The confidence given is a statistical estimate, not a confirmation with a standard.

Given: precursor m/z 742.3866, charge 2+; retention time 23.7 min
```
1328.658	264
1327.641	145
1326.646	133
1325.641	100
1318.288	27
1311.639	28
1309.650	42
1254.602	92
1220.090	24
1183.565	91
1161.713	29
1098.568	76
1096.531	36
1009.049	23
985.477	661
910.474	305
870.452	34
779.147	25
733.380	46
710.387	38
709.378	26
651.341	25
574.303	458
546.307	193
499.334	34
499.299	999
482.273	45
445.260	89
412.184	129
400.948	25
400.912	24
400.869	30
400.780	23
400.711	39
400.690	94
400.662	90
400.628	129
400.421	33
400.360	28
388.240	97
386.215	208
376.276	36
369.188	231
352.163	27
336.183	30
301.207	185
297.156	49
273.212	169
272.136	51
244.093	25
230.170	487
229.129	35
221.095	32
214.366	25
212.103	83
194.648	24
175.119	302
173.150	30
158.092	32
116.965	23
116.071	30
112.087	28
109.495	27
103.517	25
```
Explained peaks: Imm-R-NH3 (112.087) | y1-NH3 (158.092) | y1 (175.119) | int PN (212.103) | intact tag (230.170) | int QD (244.093) | y2-NH3 (272.136) | a1 (273.212) | int PAQ (297.156) | b1 (301.207) | y3-NH3 (369.188) | y3 (386.215) | b2 (388.240) | int PAQD (412.184) | b3 (445.260) | y4-NH3 (482.273) | y4 (499.299) | a4 (546.307) | b4 (574.303) | precursor-H2O²⁺ (733.380) | b7 (870.452) | y8 (910.474) | b8 (985.477) | y10 (1096.531) | b9 (1098.568) | y11 (1183.565) | b11 (1309.650)
Proposed sequence: [+229.1629]-ASGEPAQDLPNR [99%]
Modifications: a TMT 6/10/11-plex tag on the N-terminus; Molecular formula: C59[13C]4H103N18[15N]O22; Explained intensity: 73%; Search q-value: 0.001

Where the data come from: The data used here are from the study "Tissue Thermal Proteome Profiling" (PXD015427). Species: Rattus norvegicus. The proteins underwent trypsin digestion. The instrument was Q Exactive, and the fragmentation method was HCD.